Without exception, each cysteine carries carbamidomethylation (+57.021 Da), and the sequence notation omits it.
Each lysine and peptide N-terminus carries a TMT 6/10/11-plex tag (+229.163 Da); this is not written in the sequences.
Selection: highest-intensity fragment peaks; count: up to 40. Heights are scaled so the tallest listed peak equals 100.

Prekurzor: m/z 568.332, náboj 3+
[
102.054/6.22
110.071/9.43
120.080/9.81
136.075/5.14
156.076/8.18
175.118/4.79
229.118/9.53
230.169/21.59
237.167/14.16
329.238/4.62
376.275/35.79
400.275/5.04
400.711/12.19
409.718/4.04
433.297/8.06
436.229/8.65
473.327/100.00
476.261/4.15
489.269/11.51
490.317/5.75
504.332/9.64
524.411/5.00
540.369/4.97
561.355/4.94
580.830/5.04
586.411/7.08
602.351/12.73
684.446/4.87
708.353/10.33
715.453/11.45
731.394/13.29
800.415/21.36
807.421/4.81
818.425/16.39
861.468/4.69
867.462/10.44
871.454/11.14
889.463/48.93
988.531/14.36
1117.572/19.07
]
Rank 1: VCLESAVELPK - very strong
Mods: only the fixed ones
Monoisotopic mass: 1701.9741 Da
Share of listed intensity explained: 73%
Backbone bonds with an ion: 10 of 10
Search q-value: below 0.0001
Protein: Lys-63-specific deubiquitinase (BRCC3, A0ABI7VXB3)
Location: 227-237
Taxon: Felis catus
Observed mass: 1701.974 Da
Residues the ladder does not order: none
Annotation: y1 +K at 376.275; y2 +P at 473.327; y2²⁺ at 237.167; y3 +L at 586.411; y4 +E at 715.453; b1 +V at 329.238; b2 +C at 489.269; b3 +L at 602.351; b4 +E at 731.394; b5 +S at 818.425; b6 +A at 889.463; b7 +V at 988.531; b8 +E at 1117.572; b5-H2O at 800.415; b6-H2O at 871.454; a6 at 861.468; int. VE at 229.118; Imm-E at 102.054; intact tag at 230.169

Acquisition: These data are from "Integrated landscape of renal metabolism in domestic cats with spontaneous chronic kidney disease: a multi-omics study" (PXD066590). The sample originates from Felis catus. Sample conditions: material: kidney cortex. Proteolytic enzyme: trypsin. Spectra were acquired on Orbitrap Fusion Lumos.